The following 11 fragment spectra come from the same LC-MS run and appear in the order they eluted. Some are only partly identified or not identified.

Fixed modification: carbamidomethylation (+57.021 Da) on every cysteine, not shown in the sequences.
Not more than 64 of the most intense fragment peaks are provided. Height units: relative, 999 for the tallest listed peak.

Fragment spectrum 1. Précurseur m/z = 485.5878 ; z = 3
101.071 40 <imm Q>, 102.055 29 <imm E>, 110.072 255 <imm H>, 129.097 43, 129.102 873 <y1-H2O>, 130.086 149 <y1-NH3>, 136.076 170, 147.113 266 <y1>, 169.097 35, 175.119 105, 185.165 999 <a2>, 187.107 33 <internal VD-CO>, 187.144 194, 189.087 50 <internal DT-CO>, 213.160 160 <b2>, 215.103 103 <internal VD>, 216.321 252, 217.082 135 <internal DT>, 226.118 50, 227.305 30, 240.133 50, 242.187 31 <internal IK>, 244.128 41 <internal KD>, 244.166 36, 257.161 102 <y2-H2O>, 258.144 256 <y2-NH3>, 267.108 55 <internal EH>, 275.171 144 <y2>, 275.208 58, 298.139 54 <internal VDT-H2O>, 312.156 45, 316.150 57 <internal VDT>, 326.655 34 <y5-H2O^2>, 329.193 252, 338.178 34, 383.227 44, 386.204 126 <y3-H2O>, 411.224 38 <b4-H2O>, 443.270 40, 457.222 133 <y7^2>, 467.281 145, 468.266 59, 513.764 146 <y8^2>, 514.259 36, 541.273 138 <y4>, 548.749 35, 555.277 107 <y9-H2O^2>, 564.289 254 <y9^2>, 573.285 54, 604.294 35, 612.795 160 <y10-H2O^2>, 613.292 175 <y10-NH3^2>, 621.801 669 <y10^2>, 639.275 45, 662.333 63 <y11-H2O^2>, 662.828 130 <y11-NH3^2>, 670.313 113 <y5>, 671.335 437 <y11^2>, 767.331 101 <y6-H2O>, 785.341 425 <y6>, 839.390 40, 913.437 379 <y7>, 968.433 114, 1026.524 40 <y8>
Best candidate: IVDTIKDEHT(+27.99)QK
Certainty: strong
PTMs: formylation on T10 | Chemical formula: C62H103N17O23 | Calculated monoisotopic mass: 1453.7413 Da | Mass error: +0.2 ppm | Share of listed intensity explained: 79% | Bonds covered: 10 of 11

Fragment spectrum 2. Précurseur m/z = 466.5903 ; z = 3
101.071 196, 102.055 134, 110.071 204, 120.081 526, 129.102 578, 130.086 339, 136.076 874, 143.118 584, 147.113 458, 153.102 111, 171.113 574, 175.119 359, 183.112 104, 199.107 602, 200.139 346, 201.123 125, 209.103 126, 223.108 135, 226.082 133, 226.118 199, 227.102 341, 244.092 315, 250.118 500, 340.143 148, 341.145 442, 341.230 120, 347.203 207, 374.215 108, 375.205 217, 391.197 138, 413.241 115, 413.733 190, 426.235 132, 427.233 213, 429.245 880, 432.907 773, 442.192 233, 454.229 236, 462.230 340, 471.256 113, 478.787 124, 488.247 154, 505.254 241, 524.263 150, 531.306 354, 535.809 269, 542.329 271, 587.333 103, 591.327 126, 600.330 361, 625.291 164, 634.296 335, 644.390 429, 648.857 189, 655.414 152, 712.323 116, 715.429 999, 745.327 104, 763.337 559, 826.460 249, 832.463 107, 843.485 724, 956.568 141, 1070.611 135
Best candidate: unidentified

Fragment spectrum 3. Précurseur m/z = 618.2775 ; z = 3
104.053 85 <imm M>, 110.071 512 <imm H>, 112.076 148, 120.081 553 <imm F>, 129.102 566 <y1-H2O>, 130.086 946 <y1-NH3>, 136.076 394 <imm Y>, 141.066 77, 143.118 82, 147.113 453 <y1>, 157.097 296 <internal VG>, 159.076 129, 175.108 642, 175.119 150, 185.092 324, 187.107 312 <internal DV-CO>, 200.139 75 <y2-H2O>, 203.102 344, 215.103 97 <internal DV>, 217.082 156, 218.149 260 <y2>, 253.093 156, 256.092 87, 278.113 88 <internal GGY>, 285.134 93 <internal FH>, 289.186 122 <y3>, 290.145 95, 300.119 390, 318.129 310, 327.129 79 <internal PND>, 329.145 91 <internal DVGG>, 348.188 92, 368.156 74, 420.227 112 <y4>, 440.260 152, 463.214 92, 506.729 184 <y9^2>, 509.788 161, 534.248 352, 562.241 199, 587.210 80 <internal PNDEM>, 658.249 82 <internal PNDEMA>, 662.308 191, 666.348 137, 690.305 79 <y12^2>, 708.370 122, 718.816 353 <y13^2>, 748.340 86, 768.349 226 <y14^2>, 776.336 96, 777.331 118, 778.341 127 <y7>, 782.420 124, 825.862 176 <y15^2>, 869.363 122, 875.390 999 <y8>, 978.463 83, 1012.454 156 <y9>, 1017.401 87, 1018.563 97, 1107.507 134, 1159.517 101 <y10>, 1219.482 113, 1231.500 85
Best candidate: AQDVGGYFHPNDEMAAK as its M+3 isotope
Certainty: moderate
Other possibilities: AQ(+0.98)DVGGYFHPNDEMAAK as its M+2 isotope, very weak
Either deamidation, or the instrument picked a heavier isotope.

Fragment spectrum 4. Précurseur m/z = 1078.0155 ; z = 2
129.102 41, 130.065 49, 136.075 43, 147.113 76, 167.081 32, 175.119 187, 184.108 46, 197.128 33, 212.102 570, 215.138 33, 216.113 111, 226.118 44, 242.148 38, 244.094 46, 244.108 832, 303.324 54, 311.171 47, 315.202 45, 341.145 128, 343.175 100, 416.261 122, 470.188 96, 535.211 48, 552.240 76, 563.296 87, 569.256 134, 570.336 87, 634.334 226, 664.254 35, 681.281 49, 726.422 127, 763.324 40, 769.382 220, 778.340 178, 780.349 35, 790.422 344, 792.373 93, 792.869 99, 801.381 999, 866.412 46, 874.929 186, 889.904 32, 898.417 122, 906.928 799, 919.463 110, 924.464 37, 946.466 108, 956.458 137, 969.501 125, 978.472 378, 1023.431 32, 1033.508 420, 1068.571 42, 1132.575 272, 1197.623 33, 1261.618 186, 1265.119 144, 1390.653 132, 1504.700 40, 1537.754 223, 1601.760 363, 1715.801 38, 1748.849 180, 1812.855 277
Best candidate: unknown

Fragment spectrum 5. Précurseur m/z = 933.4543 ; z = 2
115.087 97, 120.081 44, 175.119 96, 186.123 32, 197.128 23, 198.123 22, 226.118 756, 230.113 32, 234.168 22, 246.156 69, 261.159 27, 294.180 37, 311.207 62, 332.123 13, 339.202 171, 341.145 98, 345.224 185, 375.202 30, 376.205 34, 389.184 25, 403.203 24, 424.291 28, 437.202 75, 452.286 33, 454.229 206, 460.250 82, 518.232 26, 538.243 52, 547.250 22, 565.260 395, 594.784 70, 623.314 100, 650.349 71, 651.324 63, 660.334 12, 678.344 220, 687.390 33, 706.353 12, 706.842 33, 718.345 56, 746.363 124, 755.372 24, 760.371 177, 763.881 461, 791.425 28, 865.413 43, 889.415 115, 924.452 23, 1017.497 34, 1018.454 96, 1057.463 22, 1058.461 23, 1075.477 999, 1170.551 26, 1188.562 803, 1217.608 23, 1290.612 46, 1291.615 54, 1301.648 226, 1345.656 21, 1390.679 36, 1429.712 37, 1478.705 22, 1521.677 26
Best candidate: unknown

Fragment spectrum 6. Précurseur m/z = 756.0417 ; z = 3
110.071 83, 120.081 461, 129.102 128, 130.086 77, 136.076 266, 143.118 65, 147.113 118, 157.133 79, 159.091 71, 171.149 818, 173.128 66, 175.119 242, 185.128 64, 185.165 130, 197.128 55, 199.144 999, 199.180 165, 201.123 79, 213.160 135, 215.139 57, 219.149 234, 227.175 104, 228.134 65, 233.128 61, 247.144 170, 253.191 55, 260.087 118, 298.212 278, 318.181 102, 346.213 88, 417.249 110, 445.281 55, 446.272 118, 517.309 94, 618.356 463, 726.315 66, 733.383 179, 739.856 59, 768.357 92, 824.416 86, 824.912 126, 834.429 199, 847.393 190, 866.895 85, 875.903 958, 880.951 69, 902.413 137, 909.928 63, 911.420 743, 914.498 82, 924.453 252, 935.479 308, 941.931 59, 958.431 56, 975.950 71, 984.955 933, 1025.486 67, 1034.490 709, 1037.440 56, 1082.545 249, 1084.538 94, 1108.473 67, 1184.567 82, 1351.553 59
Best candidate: unassigned

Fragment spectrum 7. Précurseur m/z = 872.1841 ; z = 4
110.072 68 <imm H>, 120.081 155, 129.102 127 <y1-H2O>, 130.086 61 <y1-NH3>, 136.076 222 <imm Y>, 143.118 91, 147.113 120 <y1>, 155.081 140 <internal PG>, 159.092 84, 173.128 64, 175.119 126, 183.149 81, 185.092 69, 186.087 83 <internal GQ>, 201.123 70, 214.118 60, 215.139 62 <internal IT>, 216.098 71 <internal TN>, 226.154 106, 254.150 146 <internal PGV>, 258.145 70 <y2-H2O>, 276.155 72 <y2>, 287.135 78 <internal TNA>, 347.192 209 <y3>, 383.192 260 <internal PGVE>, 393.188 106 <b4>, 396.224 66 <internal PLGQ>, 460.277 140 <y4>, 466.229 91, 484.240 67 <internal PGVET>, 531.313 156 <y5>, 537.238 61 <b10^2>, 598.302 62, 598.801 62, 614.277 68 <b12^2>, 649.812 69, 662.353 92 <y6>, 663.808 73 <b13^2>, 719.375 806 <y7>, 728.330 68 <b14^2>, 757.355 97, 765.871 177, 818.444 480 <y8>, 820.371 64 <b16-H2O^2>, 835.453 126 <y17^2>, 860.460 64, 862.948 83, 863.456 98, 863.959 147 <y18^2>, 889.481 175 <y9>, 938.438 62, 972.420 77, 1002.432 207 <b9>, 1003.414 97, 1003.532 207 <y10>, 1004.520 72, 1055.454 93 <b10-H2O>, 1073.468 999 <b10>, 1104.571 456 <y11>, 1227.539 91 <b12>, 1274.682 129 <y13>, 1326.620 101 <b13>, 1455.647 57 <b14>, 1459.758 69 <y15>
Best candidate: TPGHPEYGYAPGVETTTGPLGQGITNAVGMAIAEK as its M+1 isotope
Certainty: very strong
PTMs: none | Chemical formula: C153H238N40O51S | Calculated monoisotopic mass: 3483.6980 Da | Share of listed intensity explained: 77% | Bonds covered: 21 of 34

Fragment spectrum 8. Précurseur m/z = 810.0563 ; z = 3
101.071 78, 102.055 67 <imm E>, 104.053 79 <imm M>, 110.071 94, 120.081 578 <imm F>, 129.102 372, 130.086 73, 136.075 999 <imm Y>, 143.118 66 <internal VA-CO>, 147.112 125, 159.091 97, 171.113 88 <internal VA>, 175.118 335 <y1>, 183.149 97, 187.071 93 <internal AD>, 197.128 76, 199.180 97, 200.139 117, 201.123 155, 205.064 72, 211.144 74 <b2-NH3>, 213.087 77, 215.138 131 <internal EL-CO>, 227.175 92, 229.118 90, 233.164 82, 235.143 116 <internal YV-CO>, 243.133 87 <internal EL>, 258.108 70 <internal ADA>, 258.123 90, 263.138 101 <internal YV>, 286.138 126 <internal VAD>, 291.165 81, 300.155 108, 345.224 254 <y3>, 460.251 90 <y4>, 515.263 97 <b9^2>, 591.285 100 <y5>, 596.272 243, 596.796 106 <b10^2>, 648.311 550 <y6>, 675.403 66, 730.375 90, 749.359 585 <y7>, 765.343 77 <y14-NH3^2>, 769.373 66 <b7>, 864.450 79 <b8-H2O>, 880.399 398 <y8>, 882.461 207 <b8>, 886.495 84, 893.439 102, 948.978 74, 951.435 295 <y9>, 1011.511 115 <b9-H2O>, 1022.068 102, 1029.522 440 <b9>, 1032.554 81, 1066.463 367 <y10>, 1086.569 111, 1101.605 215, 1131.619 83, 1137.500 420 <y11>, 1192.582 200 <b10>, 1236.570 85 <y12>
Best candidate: KVANP(+15.99)NELFYVADAMTGMDAVR
Certainty: moderate

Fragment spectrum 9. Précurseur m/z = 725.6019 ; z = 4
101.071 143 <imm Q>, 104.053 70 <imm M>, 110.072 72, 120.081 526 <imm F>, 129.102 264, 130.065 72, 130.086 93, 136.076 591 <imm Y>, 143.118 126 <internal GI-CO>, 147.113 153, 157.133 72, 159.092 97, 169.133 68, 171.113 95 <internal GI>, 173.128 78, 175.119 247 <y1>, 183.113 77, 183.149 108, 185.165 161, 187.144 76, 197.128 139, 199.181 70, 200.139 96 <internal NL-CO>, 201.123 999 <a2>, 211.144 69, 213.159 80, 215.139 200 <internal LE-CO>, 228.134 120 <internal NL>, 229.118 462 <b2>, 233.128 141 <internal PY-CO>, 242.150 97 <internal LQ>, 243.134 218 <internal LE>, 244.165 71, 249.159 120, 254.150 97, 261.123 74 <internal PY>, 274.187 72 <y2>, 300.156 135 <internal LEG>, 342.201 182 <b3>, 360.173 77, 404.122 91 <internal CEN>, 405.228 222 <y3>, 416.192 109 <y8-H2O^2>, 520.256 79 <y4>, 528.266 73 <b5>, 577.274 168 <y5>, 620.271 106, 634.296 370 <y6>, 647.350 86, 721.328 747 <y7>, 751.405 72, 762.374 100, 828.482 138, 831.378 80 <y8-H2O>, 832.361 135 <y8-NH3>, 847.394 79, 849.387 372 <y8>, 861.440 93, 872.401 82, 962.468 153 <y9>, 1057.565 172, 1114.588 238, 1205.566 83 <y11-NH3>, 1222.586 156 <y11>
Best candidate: DILEGICENLFQKDPYLQSGGDMVR as its M+2 isotope
Certainty: very strong
PTMs: only the fixed ones | Chemical formula: C125H197N33O42S2 | Calculated monoisotopic mass: 2896.3735 Da | Share of listed intensity explained: 69% | Bonds covered: 13 of 24

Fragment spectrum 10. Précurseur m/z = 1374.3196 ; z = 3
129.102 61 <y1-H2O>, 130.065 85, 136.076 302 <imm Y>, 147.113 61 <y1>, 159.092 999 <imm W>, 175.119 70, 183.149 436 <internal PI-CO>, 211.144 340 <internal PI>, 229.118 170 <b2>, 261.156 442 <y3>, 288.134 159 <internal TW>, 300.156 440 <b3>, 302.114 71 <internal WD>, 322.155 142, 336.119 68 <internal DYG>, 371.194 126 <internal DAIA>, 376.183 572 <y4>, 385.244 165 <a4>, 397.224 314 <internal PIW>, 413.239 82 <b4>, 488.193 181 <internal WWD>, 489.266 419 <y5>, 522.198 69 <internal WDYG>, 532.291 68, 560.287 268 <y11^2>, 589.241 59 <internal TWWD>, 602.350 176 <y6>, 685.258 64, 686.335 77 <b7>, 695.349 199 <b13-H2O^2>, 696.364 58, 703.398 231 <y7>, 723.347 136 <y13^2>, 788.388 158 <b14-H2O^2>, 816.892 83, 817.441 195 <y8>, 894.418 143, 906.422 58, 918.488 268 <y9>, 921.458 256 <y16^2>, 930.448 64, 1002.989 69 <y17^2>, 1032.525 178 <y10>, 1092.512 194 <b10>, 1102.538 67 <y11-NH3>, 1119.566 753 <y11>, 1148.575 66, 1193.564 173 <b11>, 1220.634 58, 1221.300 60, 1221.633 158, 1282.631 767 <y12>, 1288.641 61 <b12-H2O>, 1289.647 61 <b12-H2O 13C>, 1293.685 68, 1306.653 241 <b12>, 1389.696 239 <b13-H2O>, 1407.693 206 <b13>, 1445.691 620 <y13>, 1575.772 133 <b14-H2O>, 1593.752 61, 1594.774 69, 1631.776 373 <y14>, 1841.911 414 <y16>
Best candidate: LDAIASN(+0.98)KDYTLTWWDYGYPIWYYSNTNTLIDGGK as its M+2 isotope
Certainty: strong
PTMs: deamidation on N7 | Chemical formula: C193H268N42O59 | Calculated monoisotopic mass: 4117.9262 Da | Share of listed intensity explained: 90% | Bonds covered: 23 of 34

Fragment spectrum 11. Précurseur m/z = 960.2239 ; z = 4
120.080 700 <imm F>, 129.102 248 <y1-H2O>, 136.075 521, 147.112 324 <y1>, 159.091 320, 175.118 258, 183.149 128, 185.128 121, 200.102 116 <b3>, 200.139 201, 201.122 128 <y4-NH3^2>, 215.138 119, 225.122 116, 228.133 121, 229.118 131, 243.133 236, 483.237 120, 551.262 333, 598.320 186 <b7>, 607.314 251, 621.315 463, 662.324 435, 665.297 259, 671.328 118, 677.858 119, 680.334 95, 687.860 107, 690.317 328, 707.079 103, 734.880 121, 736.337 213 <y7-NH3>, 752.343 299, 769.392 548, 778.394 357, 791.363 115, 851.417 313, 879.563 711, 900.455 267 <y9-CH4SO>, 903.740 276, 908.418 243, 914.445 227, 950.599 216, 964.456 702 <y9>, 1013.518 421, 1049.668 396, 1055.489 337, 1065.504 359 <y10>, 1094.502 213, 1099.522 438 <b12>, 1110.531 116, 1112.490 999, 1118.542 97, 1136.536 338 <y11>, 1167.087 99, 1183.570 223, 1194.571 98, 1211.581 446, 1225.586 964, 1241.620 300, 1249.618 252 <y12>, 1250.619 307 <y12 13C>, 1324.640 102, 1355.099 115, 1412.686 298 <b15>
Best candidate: AAGADLVGSDELIEAIQAGN(+0.98)IDFDTVIATPNM(+15.99)MGTLGK as its M+2 isotope
Certainty: very weak
Other possibilities: AAGADLVGSDELIEAIQ(+0.98)AGNIDFDTVIATPNM(+15.99)MGTLGK as its M+2 isotope, very weak; AAGADLVGSDELIEAIQAGNIDFDTVIATPNM(+15.99)MGTLGK as its M+3 isotope, very weak; AAGADIVGSDELIEAIQAGNIDFDTVIATPNM(+15.99)MGTLGK as its M+3 isotope, very weak

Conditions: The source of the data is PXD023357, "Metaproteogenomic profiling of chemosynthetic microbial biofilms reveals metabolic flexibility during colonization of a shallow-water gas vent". Sample details: organism: microbial mat metagenome (Epsilon- and Gammaproteobacteria); material: filamentous microbial biofilm; setting: shallow-water marine gas vent, about 3 m depth; extract: total protein, Laemmli buffer and urea, in-gel trypsin digest; method: label-free nanoLC-MS/MS, C18, Q Exactive HF, data-dependent acquisition. Protein digestion was performed with trypsin.